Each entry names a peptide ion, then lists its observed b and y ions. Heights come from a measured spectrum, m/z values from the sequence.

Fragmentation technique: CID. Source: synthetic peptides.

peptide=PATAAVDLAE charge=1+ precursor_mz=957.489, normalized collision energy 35
341.182 4.0 (b4)
412.219 13.0 (b5)
511.287 27.0 (b6)
546.277 3.0 (y5)
617.314 3.0 (y6)
626.314 55.0 (b7)
688.351 2.0 (y7)
739.398 70.0 (b8)
789.399 1.0 (y8)
810.436 100.0 (b9)

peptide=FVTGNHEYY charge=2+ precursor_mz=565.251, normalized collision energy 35
182.081 20.0 (y1)
247.144 29.0 (b2)
345.145 8.0 (y2)
348.192 8.0 (b3)
405.213 2.0 (b4)
442.183 11.0 (y7^2)
474.187 11.0 (y3)
491.717 1.0 (y8^2)
519.256 2.0 (b5)
611.246 2.0 (y4)
656.315 2.0 (b6)
725.289 3.0 (y5)
782.310 17.0 (y6)
785.358 9.0 (b7)
883.358 100.0 (y7)
948.421 41.0 (b8)
982.427 2.0 (y8)

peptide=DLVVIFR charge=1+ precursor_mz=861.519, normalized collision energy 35
322.187 1.0 (y2)
328.187 16.0 (b3)
427.255 12.0 (b4)
435.271 2.0 (y3)
534.340 4.0 (y4)
540.339 6.0 (b5)
633.408 2.0 (y5)
687.408 9.0 (b6)
746.492 100.0 (y6)